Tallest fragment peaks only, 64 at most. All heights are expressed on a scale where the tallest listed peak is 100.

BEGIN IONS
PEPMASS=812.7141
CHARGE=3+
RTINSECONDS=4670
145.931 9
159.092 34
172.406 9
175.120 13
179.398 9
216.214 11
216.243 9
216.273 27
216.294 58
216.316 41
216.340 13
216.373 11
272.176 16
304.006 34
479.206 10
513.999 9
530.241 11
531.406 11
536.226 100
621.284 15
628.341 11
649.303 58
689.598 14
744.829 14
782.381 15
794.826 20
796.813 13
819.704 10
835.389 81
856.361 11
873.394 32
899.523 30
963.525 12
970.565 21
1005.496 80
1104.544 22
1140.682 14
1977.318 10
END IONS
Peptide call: IASEETNQPTC(cam)TVGLWIGC(cam)GSR
Confidence in the match: probable
PTMs: carbamidomethylation on C11 and carbamidomethylation on C19
Precursor error: -0.2 ppm
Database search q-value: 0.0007
Source protein: Mitochondrial-processing peptidase subunit beta (uqcrc1, Q6PBH6)
Neutral mass: 2435.120 Da
Residues the ladder does not order: I1-E5, T6-Q8, P9-T12, G14-L15, C19-S21
Annotation:
* 536.226 = y5
* 835.389 = y7
* 1005.496 = y9
* 649.303 = y6
* 159.092 = imm. W
* 873.394 = b8
* 1104.544 = y10
* 782.381 = y14++
* 175.120 = y1
* 530.241 = b5
* 856.361 = b8-NH3
* 479.206 = y4

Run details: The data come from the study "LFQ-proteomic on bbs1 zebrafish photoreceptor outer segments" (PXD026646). The sample was sourced from Danio rerio. The protein sample was treated with trypsin for digestion. Acquisition details: instrument Q Exactive HF, fragmentation HCD.